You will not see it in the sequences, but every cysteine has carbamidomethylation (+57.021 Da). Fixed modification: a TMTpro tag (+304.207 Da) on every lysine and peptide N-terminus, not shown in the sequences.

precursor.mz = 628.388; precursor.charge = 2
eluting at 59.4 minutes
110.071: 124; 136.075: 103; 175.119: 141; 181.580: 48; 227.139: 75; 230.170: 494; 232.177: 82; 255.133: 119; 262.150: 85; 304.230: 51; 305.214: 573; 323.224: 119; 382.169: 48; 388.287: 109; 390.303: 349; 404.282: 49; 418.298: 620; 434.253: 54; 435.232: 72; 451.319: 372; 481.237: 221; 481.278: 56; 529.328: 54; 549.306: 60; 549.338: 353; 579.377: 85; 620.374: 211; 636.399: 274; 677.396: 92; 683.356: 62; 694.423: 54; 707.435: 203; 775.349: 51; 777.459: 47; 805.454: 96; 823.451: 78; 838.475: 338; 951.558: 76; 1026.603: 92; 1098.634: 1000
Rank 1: FPAGGAK (fairly confident, 85%); else PFAGGAK (doubtful, 5%)
These differ by one swap of neighbours.
Modified residues: only the fixed ones
Theoretical neutral mass: 1254.7582 Da
Intensity explained: 32%
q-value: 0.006
Protein: Uncharacterized protein (4632427I20Rik, Q3V1I2)
Protein's organism: Mus musculus
Fragment ions for the leading candidate: 305.214 = tag ion | 451.319 = y(1)+ | 549.338 = b(2)+ | 579.377 = y(3)+ | 620.374 = b(3)+ | 636.399 = y(4)+ | 677.396 = b(4)+ | 707.435 = y(5)+ | 777.459 = a(6)+ | 805.454 = b(6)+

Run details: The origin of the sample is Mus musculus. Recorded for this sample: material: chondrocytes; extract: total protein (unenriched); fraction: 05. Digestion: trypsin. What were the spectra measured on? Orbitrap Fusion Lumos.